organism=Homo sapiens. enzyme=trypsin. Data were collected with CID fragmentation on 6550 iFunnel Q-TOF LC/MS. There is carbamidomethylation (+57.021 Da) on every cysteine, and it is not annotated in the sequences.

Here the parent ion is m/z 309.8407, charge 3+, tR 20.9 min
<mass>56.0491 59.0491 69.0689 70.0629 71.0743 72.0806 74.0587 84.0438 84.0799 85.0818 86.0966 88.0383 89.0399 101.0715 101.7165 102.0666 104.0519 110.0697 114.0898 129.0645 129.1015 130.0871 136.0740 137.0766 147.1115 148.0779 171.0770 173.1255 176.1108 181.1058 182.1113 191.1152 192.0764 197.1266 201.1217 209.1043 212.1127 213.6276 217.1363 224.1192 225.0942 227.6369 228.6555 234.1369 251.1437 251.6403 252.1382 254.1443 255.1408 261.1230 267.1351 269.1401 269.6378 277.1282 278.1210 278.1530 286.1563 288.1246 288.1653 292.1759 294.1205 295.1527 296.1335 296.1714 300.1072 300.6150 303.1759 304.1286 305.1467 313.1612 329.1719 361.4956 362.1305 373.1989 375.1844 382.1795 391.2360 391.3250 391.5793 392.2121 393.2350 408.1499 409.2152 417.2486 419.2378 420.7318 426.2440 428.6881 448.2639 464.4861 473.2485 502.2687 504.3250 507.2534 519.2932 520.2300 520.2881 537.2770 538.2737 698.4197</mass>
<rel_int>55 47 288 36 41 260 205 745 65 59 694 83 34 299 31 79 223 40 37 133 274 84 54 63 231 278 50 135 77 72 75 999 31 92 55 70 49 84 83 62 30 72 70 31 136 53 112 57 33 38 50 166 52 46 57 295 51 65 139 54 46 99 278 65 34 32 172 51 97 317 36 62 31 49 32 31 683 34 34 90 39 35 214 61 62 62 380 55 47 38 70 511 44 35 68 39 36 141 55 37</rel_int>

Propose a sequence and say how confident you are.
AHSIQIMK
Match confidence: 0.99
Next best: -

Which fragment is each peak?
y(1)^2 = 74.0587 | immonium Q-17 = 84.0438 | immonium K-17 = 84.0799 | immonium L/I = 86.0966 | immonium Q = 101.0715 | immonium M = 104.0519 | immonium H = 110.0697 | y(1)-18 = 129.1015 | y(1)-17 = 130.0871 | y(1) = 147.1115 | a(2) = 181.1058 | b(2) = 209.1043 | y(4)-17^2 = 251.6403 | y(2)-17 = 261.1230 | b(5)^2 = 269.1401 | b(3)-18 = 278.1210 | y(2) = 278.1530 | b(3) = 296.1335 | y(3) = 391.2360 | b(4) = 409.2152 | y(4)-17 = 502.2687 | y(4) = 519.2932 | b(5) = 537.2770